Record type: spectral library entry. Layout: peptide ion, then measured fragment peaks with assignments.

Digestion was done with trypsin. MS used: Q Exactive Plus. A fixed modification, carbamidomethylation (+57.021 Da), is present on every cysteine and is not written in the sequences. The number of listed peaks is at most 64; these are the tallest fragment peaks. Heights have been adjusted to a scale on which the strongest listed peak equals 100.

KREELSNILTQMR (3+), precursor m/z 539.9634
120.081 / 5
129.102 / 6
130.087 / 3
136.076 / 4
147.113 / 5
175.119 / 9 <y1>
185.129 / 3
199.181 / 3
200.139 / 6 <int. NI-CO>
202.082 / 5 <int. SN>
203.121 / 9
205.116 / 3
213.087 / 8
215.139 / 4 <int. LT>
228.134 / 3 <int. NI>
231.116 / 3
289.132 / 4 <y2-NH3>
306.157 / 5 <y2>
314.693 / 7
315.670 / 3 <y5-H2O^2>
344.126 / 5
358.208 / 4
363.200 / 3 <b6-H2O^2>
372.209 / 4 <b6^2>
397.709 / 3
406.716 / 4
411.709 / 11
420.222 / 6 <b7-H2O^2>
420.714 / 18 <b7-NH3^2>
429.227 / 21 <b7^2>
434.218 / 15 <y3>
454.254 / 3
463.259 / 14
471.772 / 29
476.764 / 5 <b8-H2O^2>
477.259 / 7 <b8-NH3^2>
485.770 / 14 <b8^2>
509.213 / 4
518.240 / 3 <y4-NH3>
519.801 / 8
534.291 / 4 <prec-NH3^3>
535.266 / 93 <y4>
543.291 / 4 <b4>
600.810 / 3
622.296 / 9
630.336 / 7 <y5-H2O>
631.330 / 5
635.823 / 3
636.329 / 3
648.350 / 100 <y5>
656.372 / 7 <b5>
694.393 / 3
725.395 / 6 <b6-H2O>
735.381 / 6
743.406 / 9 <b6>
761.434 / 15 <y6>
840.422 / 11 <b7-NH3>
857.447 / 39 <b7>
866.427 / 4
875.478 / 7 <y7>
942.542 / 7 <a8>
953.509 / 4 <b8-NH3>
970.531 / 14 <b8>
981.451 / 3
P(correct): 99%